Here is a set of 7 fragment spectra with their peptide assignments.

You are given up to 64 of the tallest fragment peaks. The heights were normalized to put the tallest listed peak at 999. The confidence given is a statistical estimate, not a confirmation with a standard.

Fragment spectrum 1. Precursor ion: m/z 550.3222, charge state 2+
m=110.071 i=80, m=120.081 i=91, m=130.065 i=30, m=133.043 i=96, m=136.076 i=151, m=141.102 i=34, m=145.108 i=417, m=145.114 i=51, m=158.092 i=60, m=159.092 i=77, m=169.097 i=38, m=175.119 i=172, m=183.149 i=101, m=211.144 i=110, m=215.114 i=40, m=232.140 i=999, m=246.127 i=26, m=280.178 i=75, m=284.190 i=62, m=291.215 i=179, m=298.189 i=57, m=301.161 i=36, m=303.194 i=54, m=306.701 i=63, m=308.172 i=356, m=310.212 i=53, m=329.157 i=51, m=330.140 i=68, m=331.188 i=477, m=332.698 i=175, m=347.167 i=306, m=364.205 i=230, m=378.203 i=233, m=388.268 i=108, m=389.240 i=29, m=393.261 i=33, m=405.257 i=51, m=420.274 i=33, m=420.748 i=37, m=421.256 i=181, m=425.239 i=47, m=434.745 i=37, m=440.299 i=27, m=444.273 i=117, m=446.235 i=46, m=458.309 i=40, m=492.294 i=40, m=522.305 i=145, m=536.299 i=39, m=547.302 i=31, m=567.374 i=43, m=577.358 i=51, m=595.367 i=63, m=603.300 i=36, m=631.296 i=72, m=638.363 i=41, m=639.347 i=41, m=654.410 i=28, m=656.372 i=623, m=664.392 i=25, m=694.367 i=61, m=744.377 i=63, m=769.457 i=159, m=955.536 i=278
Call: (+144.10)-WIPLVN(+0.98)GR (99%)
Assigned peaks:
  232.14 y2
  656.37 y6
  331.19 b1
  145.11 tag ion
  347.17 y3
  175.12 y1
  769.46 y7
  444.27 b2
  211.14 int. IP
  183.15 int. IP-CO
  159.09 immonium W
  330.14 y3-NH3
  158.09 y1-NH3
  303.19 a1
  310.21 int. PLV
  329.16 y3-H2O
  425.24 int. PLVN(+0.98)
  446.24 y4
  639.35 y6-NH3
  215.11 y2-NH3
  654.41 b4

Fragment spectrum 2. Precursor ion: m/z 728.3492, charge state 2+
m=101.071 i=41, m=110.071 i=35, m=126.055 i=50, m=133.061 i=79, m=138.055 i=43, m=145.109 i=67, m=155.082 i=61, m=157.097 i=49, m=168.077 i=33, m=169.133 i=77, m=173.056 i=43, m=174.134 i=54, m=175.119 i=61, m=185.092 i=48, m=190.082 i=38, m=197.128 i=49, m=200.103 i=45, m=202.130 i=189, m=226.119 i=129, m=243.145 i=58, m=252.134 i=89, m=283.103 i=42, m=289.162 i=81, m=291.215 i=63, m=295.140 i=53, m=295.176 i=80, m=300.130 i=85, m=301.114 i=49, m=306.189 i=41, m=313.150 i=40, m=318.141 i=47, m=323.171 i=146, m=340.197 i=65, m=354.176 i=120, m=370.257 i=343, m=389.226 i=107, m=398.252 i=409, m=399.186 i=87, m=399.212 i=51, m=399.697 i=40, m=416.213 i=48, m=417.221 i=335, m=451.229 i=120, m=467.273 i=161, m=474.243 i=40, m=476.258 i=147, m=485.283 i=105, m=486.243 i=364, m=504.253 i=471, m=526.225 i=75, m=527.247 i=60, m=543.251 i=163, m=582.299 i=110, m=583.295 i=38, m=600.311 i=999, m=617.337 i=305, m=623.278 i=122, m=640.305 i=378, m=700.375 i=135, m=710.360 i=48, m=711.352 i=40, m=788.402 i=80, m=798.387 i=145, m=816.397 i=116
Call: (+144.10)-GSQSPQSPPGAQGN (99%)
Assigned peaks:
  504.25 b4
  640.31 y7
  486.24 b4-H2O
  417.22 b3
  202.13 b1
  543.25 y6
  476.26 a4
  323.17 int. PPGA
  798.39 b7-H2O
  226.12 int. PGA
  623.28 y7-NH3
  451.23 int. PPGAQ
  354.18 int. PGAQ
  816.40 b7
  389.23 a3
  252.13 int. PPG
  300.13 y3-H2O
  289.16 b2
  788.40 a7
  133.06 y1
  526.23 y6-NH3
  145.11 tag ion
  174.13 a1
  295.14 int. QSP-H2O
  399.21 b3-H2O
  301.11 y3-NH3
  318.14 y3
  173.06 y2-NH3
  101.07 immonium Q
  313.15 int. QSP
  711.35 b6-H2O
  583.30 b5-H2O
  190.08 y2

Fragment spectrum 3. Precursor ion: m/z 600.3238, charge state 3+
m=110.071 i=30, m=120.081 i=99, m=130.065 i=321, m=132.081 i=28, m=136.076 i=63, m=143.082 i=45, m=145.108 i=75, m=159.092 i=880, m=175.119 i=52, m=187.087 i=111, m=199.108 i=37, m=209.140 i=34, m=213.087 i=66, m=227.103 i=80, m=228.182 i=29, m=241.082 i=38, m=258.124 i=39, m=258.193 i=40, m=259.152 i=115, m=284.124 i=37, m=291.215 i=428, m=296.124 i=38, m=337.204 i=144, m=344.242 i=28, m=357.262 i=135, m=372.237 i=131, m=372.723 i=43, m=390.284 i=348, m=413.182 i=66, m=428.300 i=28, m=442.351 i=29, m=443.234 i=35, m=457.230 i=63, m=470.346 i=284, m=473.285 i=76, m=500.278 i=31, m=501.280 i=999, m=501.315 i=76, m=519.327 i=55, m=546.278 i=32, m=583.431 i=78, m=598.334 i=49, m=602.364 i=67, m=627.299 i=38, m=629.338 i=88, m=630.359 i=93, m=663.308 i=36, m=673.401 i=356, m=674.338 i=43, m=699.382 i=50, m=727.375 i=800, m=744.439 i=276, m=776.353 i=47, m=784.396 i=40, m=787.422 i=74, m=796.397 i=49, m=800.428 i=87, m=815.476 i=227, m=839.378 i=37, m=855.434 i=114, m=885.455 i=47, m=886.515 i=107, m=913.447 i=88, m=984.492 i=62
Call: (+144.10)-NLEPEWAAAAT(-18.01)EVK(+144.10) (85%)
Assigned peaks:
  501.28 b3
  159.09 immonium W
  727.38 b5
  291.22 y1
  673.40 y5
  390.28 y2
  744.44 y6
  815.48 y7
  337.20 y5++
  372.24 b2
  259.15 b1
  886.52 y8
  913.45 b6
  227.10 int. EP
  473.29 a3
  501.32 y3-H2O
  145.11 tag ion
  602.36 y4
  213.09 int. T(-18.01)E
  413.18 int. PEW
  984.49 b7
  519.33 y3
  699.38 a5
  598.33 b4
  885.46 a6
  143.08 int. AA
  372.72 y6++
  258.12 int. WA
  284.12 int. AT(-18.01)E
  199.11 int. EP-CO
  344.24 a2

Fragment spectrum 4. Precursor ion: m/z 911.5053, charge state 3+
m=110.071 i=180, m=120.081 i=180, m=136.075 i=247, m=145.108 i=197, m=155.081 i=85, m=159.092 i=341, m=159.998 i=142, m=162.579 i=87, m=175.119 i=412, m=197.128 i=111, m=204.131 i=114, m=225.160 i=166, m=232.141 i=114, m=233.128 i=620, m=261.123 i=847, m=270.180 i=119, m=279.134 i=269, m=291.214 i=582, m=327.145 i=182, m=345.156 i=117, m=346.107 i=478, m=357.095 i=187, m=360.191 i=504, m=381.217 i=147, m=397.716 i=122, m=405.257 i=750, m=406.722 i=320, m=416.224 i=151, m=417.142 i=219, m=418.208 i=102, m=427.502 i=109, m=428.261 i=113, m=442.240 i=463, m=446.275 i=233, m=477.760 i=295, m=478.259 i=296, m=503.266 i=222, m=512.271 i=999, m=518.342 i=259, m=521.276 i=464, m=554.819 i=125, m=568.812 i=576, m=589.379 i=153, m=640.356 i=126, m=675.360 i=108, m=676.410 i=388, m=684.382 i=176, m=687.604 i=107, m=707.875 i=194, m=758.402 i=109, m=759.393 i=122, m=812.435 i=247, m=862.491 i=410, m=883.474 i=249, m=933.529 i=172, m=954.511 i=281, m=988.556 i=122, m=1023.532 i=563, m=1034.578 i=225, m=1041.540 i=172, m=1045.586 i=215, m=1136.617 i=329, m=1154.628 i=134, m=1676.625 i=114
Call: (+144.10)-SLTHTQAASLPYVALTAWSAINK(+144.10) isolated at M+1 (99%)
Assigned peaks:
  512.27 b9-H2O++
  261.12 int. PY
  405.26 y2
  233.13 int. PY-CO
  291.21 y1
  568.81 b10-H2O++
  1023.53 b9-H2O
  360.19 int. PYV
  521.28 b9++
  442.24 b7++
  862.49 y6
  676.41 y5
  159.09 immonium W
  1136.62 b10-H2O
  406.72 b6++
  478.26 b8++ iso1
  477.76 b8++
  954.51 b8
  518.34 y3
  883.47 b7
  812.44 b6
  136.08 immonium Y
  446.28 b3
  1034.58 y8
  145.11 tag ion
  707.88 b12++
  327.15 int. AWS-H2O
  110.07 immonium H
  684.38 b5
  933.53 y7
  1041.54 b9
  589.38 y4
  1154.63 b10
  397.72 b6-H2O++
  345.16 int. AWS
  232.14 b1
  428.26 b3-H2O

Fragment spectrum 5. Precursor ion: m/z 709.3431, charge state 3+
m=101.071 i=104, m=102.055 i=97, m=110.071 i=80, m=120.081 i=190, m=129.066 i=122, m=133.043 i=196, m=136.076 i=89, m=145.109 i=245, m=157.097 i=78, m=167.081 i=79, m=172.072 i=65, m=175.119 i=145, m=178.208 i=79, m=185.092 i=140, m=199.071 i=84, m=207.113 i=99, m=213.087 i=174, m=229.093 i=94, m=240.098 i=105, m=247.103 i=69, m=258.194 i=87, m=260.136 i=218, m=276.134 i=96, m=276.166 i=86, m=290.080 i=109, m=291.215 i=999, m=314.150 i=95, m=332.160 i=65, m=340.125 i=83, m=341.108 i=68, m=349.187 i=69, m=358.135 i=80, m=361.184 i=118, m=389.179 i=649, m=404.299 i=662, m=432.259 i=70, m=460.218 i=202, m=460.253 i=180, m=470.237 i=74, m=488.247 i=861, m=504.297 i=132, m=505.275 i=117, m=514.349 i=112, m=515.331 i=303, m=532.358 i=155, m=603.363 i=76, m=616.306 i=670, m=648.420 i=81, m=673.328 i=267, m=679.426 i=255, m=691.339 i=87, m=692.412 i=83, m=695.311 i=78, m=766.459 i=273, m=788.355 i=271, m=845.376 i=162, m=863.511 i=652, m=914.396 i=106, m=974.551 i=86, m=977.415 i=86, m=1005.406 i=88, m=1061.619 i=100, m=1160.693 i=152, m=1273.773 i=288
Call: (+144.10)-DEVQGN(+0.98)GC(+57.02)EQPSFQIK(+144.10) isolated at M+1 (90%)
Assigned peaks:
  291.22 y1
  488.25 b3
  616.31 b4
  404.30 y2
  863.51 y6
  389.18 b2
  515.33 y3-NH3
  766.46 y5
  788.36 b6
  673.33 b5
  679.43 y4
  145.11 tag ion
  260.14 b1
  460.22 int. QPSF
  133.04 immonium C(cam)
  120.08 immonium F
  460.25 a3
  845.38 b7
  532.36 y3
  185.09 int. PS
  361.18 a2
  514.35 y3-H2O
  290.08 int. C(+57.02)E
  101.07 immonium Q
  102.06 immonium E
  276.13 int. FQ
  314.15 int. PSF-H2O
  1005.41 b8
  977.42 a8
  974.55 y7-NH3
  358.14 int. QGN(+0.98)G
  167.08 int. PS-H2O
  157.10 int. PS-CO
  470.24 b3-H2O
  432.26 y6++
  332.16 int. PSF

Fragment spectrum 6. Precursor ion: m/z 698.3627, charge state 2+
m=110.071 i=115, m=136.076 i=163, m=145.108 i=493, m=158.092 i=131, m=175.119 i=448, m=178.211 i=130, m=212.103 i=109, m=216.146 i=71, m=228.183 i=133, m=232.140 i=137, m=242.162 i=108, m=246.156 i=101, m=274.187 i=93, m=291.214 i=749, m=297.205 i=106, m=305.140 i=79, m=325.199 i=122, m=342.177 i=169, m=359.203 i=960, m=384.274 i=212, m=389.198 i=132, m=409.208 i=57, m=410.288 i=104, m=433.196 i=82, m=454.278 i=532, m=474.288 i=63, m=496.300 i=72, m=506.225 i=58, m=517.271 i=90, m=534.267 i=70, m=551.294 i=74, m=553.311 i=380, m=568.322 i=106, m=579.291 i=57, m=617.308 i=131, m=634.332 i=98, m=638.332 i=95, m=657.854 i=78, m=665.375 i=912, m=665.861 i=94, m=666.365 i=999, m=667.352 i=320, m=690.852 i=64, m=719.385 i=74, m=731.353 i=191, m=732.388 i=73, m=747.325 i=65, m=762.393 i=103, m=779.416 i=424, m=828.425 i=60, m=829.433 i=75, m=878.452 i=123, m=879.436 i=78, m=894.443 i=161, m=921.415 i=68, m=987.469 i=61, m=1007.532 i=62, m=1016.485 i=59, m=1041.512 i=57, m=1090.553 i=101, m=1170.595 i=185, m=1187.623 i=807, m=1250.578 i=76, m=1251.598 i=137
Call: (+144.10)-PM(+15.99)IDNPNYK(+144.10) (98%)
Assigned peaks:
  666.37 precursor-CH4SO++
  665.38 y4
  291.21 y1
  454.28 y2
  145.11 tag ion
  779.42 y5
  553.31 b4-CH4SO
  667.35 b5-CH4SO
  731.35 b5
  136.08 immonium Y
  894.44 y6
  389.20 b2
  617.31 b4
  878.45 b7-CH4SO
  325.20 b2-CH4SO
  242.16 b1
  568.32 y3
  762.39 y5-NH3
  274.19 y1-NH3
  551.29 y3-NH3
  474.29 a3
  1007.53 y7
  1041.51 b8-CH4SO

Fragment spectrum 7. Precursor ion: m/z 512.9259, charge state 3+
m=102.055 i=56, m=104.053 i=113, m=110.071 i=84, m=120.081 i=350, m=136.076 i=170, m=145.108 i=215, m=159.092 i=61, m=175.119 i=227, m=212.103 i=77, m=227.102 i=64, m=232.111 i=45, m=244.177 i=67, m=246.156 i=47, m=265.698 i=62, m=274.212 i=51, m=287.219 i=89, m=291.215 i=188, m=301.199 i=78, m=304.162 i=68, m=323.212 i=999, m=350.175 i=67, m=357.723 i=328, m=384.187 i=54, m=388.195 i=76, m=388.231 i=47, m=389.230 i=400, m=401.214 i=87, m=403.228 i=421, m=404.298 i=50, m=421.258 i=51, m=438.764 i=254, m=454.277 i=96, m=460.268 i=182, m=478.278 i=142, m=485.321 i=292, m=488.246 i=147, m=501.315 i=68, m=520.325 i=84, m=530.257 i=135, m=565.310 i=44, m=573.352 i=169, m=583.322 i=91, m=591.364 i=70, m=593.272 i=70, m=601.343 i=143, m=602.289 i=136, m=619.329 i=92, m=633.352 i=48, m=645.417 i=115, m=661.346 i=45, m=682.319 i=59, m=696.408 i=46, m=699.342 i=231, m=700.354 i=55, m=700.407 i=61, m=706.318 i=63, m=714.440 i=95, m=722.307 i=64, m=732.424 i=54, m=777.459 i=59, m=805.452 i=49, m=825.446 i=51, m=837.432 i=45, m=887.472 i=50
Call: (+144.10)-VFSLMDPNSPER isolated at M+1 (99%)
Assigned peaks:
  120.08 immonium F
  699.34 y6
  175.12 y1
  145.11 tag ion
  460.27 b3-H2O
  573.35 b4-H2O
  488.25 y4
  478.28 b3
  602.29 y5
  104.05 immonium M
  401.21 y3
  591.36 b4
  304.16 y2
  350.18 y6++
  244.18 b1
  682.32 y6-NH3
  102.06 immonium E
  384.19 y3-NH3
  837.43 b6

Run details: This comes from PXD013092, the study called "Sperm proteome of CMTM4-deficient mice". The biological source of the sample is Mus musculus. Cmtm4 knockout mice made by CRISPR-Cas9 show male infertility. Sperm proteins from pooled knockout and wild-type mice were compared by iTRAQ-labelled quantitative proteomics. Sample conditions: material: sperm; itraq mix: Cmtm4 knockout and wild type. Proteolysis: trypsin. Instrument: Q Exactive.